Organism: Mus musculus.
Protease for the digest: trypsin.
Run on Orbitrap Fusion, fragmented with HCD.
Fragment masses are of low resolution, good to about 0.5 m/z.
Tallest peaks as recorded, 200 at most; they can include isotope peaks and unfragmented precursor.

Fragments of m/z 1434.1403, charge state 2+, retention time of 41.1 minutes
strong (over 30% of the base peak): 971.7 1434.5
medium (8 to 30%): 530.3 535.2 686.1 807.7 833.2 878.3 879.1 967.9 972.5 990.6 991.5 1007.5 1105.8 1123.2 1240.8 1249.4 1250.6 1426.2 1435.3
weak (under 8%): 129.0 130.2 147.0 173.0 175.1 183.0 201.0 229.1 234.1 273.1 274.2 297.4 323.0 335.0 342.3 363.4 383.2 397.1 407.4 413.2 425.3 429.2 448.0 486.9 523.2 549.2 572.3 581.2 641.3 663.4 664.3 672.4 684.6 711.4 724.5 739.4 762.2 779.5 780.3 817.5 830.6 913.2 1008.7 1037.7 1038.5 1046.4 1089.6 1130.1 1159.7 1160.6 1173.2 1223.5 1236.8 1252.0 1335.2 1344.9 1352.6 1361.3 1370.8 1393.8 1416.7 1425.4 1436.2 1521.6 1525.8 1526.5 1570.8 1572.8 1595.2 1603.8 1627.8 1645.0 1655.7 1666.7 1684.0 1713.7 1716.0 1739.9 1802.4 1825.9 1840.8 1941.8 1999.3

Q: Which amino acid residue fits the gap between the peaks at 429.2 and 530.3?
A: The residue matching the gap of 101.1 is threonine (T), residue mass 101.0.

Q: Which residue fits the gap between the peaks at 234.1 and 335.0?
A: It works out to 100.9, which fits threonine (T) (residue mass 101.0).

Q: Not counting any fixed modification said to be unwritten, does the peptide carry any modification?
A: Modifications to report: none.

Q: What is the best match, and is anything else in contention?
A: DIAETESNFESPPGNNEEKDESLTSK
Probability: 0.99

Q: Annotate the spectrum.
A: 129.0 (y1-H2O), 147.0 (y1), 201.0 (a2), 229.1 (b2), 234.1 (y2), 335.0 (y3), 429.2 (b4), 448.0 (y4), 530.3 (b5), 535.2 (y5), 641.3 (b6-H2O), 664.3 (y6), 762.2 (y7-NH3), 779.5 (y7), 780.3 (y7 13C), 990.6 (b9-NH3), 991.5 (b9-NH3 13C), 1007.5 (b9), 1223.5 (b11), 1361.3 (b25^2), 1393.8 (y12), 1570.8 (b15-H2O), 1627.8 (y15-NH3)

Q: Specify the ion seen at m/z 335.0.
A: The peak at m/z 335.0 is y3: the last 3 residues (TSK), charge 1+.

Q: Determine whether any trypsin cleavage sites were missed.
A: n = 1; after K19.

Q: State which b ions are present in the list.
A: b2, b4, b5, b9, b11 and b25.

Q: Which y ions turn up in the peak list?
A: y1, y2, y3, y4, y5, y6, y7 and y12.